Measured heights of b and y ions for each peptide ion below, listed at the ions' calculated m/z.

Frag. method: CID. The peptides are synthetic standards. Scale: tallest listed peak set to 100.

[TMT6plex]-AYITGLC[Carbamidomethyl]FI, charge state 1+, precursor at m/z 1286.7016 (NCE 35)
439.201;1.0 y3
464.271;30.0 b2
577.355;41.0 b3
678.402;39.0 b4
710.354;3.0 y6
735.424;61.0 b5
823.438;2.0 y7
848.508;85.0 b6
986.502;5.0 y8
1008.539;100.0 b7
1155.607;73.0 b8

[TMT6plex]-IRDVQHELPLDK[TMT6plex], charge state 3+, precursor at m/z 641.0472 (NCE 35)
376.276;16.7 y1
472.287;22.2 y6^2
489.788;16.7 b6^2
491.303;5.6 y2
540.816;11.1 y7^2
554.309;38.9 b7^2
610.851;100.0 b8^2
614.382;11.1 b3
701.440;55.6 y4
773.433;16.7 b11^2
814.524;11.1 y5

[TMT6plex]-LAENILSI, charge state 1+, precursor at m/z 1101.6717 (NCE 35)
343.254;4.0 b1
414.291;6.0 b2
543.334;17.0 b3
657.377;49.0 b4
770.461;81.0 b5
883.545;100.0 b6
970.577;56.0 b7

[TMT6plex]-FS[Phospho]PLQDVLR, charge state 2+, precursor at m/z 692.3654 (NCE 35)
288.203;1.0 y2
377.239;8.0 b1
387.271;21.0 y3
502.298;7.0 y4
544.237;14.0 b2
630.357;5.0 y5
754.374;4.0 b4
840.494;100.0 y7
882.432;5.0 b5
997.459;16.0 b6
1007.492;3.0 y8
1096.528;4.0 b7
1209.612;4.0 b8

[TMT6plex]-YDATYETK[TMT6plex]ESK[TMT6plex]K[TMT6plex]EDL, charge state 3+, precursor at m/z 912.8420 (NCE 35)
393.234;6.2 b1
508.260;50.0 b2
579.298;6.2 b3
589.363;12.5 y6^2
680.345;6.2 b4
733.429;6.2 y4
780.403;31.2 b9^2
823.919;12.5 b10^2
832.513;12.5 y8^2
843.409;6.2 b5
883.037;37.5 y9^2
947.559;6.2 y10^2
972.451;25.0 b6
1002.548;6.2 b11^2
1029.090;12.5 y11^2
1079.614;6.2 y12^2
1115.133;100.0 y13^2
1172.646;12.5 y14^2
1177.719;18.7 y6
1245.698;6.2 b13^2
1559.799;6.2 b9

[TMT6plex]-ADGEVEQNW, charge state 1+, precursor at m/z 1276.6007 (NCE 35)
416.234;32.0 b2
473.256;5.0 b3
602.298;44.0 b4
675.310;1.0 y5
701.367;40.0 b5
830.409;70.0 b6
958.468;69.0 b7
976.401;2.0 y8
1072.511;100.0 b8

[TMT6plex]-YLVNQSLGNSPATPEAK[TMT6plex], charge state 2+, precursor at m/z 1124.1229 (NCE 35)
376.276;12.0 y1
393.234;13.0 b1
447.313;24.0 y2
506.318;22.0 b2
576.355;2.0 y3
605.386;26.0 b3
673.408;100.0 y4
719.429;16.0 b4
774.456;23.0 y5
845.493;7.0 y6
847.488;29.0 b5
934.520;28.0 b6
942.546;73.0 y7
1029.578;45.0 y8
1047.604;33.0 b7
1104.625;13.0 b8
1143.621;9.0 y9
1200.642;44.0 y10
1218.668;33.0 b9
1305.700;50.0 b10
1313.726;16.0 y11
1400.758;23.0 y12
1402.753;2.0 b11
1473.790;15.0 b12
1528.817;7.0 y13
1574.838;39.0 b13
1642.860;18.0 y14
1741.928;6.0 y15
1800.933;7.0 b15
1855.012;5.0 y16
1871.970;7.0 b16

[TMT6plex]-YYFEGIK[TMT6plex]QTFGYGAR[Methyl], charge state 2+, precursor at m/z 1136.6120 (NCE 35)
317.193;1.0 y3
393.234;33.0 b1
480.257;6.0 y4
537.278;17.0 y5
556.297;41.0 b2
635.859;24.0 y9^2
680.389;4.0 b7^2
684.346;13.0 y6
703.365;36.0 b3
720.912;74.0 y11^2
744.419;14.0 b8^2
785.394;34.0 y7
794.942;12.0 b9^2
832.408;100.0 b4
858.967;27.0 y13^2
868.477;30.0 b10^2
889.429;38.0 b5
896.987;25.0 b11^2
913.453;25.0 y8
940.499;65.0 y14^2
978.519;44.0 b12^2
1002.513;37.0 b6
1007.030;40.0 b13^2
1042.548;68.0 b14^2
1270.711;43.0 y9
1359.771;41.0 b7
1383.795;14.0 y10
1440.816;88.0 y11
1487.830;26.0 b8
1569.859;22.0 y12
1588.878;16.0 b9
1716.927;28.0 y13
1735.946;10.0 b10
1792.967;6.0 b11
1879.990;29.0 y14